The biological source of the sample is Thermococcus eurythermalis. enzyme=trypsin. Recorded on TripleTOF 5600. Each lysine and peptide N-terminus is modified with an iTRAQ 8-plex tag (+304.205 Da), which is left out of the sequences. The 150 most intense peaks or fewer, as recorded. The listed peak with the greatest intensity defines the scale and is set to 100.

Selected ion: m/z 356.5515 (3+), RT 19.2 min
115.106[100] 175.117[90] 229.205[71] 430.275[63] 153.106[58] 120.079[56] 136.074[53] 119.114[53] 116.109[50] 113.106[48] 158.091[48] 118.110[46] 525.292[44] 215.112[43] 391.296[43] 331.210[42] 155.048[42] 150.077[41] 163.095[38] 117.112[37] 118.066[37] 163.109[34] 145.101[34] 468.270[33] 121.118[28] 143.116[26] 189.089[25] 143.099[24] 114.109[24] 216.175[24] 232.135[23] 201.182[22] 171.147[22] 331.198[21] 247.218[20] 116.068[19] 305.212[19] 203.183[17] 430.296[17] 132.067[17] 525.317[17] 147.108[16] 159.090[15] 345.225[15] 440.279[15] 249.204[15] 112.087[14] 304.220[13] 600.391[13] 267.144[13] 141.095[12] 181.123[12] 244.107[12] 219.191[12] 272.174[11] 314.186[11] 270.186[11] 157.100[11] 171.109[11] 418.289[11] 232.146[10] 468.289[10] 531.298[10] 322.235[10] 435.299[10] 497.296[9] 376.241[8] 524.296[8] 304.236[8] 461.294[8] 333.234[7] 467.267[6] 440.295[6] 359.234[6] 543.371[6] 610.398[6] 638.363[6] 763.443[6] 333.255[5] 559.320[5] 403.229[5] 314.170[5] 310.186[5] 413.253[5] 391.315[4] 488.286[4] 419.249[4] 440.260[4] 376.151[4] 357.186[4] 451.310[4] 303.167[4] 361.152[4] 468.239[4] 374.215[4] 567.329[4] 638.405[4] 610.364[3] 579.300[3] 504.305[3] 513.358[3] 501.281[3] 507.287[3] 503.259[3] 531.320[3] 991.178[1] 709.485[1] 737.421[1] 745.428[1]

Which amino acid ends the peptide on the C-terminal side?
R = arginine.

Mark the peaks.
175.12 y1 | 232.14 y2 | 331.21 y3 | 430.28 y4 | 543.37 y5 | 600.39 y6 | 468.27 b1 | 525.29 b2 | 158.09 y1-17 | 215.11 y2-17 | 314.19 y3-17 | 413.25 y4-17 | 507.29 b2-18 | 440.28 a1 | 497.30 a2 | 610.40 a3 | 112.09 immonium R-17 | 136.07 immonium Y | 305.21 tag ion | 113.11 reporter ion | 114.11 reporter ion | 115.11 reporter ion | 116.11 reporter ion | 117.11 reporter ion | 118.11 reporter ion | 119.11 reporter ion | 121.12 reporter ion

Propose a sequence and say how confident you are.
YGIVVGR
Posterior probability: 0.98
Alternatives: -

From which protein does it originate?
Small ribosomal subunit protein uS5 (rps5, A0A097QTG6), residues 220 to 226.